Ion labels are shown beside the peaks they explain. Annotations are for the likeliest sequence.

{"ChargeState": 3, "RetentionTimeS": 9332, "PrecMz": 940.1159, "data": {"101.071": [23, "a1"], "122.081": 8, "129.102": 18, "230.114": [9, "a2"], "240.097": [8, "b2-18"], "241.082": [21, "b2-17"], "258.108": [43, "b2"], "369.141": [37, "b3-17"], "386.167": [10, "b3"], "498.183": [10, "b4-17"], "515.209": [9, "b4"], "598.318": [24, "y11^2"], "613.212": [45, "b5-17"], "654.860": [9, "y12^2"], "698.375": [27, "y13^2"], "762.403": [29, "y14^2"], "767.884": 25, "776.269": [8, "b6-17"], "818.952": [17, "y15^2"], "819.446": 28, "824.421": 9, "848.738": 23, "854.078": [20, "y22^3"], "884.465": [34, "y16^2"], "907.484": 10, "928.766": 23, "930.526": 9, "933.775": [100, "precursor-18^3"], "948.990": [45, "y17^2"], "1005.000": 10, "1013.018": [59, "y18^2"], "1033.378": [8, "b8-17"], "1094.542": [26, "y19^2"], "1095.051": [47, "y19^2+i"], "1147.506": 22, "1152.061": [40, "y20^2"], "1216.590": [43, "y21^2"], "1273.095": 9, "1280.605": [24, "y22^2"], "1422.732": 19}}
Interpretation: QEQEDYQEMLQSLAQRPAPANTNR picked at isotope +1 (90%)
Molecular formula: C116H185N37O43S | Cleavages seen: 12 of 23 | From protein: Regulator of nonsense transcripts 2 (UPF2, Q9HAU5) | Organism: Homo sapiens | Observed mass: 2817.326 Da (M+1 peak) | Residues the ladder does not order: Q1-E2, A14-R24

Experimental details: Species sampled: Homo sapiens. Sample details: material: cells; strain: 143B.TK- and its rho0 derivative (mixed); method: SILAC labelling, Q Exactive; silac mix: rho0 cells versus parental 143B.TK- cells. The proteins were cleaved with trypsin. Peptides were fragmented with HCD.